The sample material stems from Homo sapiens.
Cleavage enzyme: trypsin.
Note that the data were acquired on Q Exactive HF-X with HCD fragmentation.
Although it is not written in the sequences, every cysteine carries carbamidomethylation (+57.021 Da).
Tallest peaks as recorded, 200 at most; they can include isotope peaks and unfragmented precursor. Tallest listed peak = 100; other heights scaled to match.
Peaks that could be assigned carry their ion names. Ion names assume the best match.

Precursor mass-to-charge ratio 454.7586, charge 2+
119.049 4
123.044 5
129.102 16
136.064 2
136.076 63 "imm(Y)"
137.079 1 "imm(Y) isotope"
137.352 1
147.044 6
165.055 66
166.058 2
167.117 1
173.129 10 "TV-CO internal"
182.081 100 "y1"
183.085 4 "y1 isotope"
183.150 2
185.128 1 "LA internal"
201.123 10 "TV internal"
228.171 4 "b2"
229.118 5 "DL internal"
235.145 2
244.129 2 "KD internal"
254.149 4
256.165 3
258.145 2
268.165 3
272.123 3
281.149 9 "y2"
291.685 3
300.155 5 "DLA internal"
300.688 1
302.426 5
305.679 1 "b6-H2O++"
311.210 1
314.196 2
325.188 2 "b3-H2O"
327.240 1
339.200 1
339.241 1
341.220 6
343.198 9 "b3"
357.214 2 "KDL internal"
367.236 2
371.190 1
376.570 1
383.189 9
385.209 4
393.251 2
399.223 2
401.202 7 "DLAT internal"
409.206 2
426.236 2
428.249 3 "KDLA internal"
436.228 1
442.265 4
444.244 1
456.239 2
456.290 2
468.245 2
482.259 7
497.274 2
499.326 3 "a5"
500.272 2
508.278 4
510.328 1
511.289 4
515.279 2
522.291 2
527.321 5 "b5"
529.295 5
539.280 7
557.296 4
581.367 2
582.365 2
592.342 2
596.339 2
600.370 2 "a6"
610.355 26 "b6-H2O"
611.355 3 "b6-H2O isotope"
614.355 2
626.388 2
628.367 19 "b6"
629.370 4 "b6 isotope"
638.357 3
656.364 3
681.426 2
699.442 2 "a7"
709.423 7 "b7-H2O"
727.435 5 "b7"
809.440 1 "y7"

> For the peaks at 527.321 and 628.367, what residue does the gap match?
The gap equals 101.046 and corresponds to threonine (T), which has a residue mass of 101.048.

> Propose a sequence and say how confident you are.
1) VKDLATVY (99%)

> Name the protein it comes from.
Apolipoprotein A-I (APOA1, P02647), residues 35 to 42.